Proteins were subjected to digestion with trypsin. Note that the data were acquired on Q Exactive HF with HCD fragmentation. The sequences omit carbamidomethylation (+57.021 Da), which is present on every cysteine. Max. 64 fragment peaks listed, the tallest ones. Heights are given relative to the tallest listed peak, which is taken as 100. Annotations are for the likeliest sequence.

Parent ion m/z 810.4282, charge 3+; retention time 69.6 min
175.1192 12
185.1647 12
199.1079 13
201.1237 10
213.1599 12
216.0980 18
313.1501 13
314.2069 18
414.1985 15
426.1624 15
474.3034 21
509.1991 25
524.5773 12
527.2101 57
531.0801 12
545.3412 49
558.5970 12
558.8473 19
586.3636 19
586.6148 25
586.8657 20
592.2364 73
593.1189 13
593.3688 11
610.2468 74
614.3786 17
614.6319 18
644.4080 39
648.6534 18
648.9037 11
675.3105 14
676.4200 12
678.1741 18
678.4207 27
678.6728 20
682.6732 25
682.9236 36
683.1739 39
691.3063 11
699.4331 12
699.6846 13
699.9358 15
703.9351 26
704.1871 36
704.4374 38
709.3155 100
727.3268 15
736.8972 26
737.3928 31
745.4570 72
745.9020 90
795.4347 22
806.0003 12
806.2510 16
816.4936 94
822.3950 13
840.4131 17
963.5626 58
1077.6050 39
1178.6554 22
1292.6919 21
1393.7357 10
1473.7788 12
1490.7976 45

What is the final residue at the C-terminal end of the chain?
Arginine (R)

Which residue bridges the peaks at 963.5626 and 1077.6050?
Spacing 114.0424 -> asparagine (N), residue mass 114.0429.

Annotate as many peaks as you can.
175.1192	y(1) +R
474.3034	y(4) +SVL
545.3412	y(5) +A
644.4080	y(6) +V
745.4570	y(7) +T
816.4936	y(8) +A
963.5626	y(9) +F
1077.6050	y(10) +N
1178.6554	y(11) +T
1292.6919	y(12) +N
1393.7357	y(13) +T
1490.7976	y(14) +P
745.9020	y(14) 2+
795.4347	y(15) 2+ +V
426.1624	b(4)
527.2101	b(5) +T
727.3268	b(7) +TV
840.4131	b(8) +L
1473.7788	y(14)-NH3
736.8972	y(14)-H2O 2+
737.3928	y(14)-NH3 2+
509.1991	b(5)-H2O
610.2468	b(6)-H2O
709.3155	b(7)-H2O
822.3950	b(8)-H2O
185.1647	int VL-CO
199.1079	int PT
201.1237	int TV
213.1599	int VL
216.0980	int NT
313.1501	int PTN
314.2069	int TVL
414.1985	int PTNT
675.3105	int PTNTNF

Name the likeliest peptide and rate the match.
(-17.03)-QAENTTVLVPTNTNFATVASVLR (0.99)

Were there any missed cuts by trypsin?
It has none.

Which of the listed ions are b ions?
b4, b5, b7 and b8.

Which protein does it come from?
3-amino-5-hydroxybenzoic acid synthase (slr1140, P73264), residues 73 to 95.

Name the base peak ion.
The ion b(7)-H2O gives the peak at m/z 709.3155; it corresponds to the first 7 residues (QAENTTV), charge 1+ after loss of water.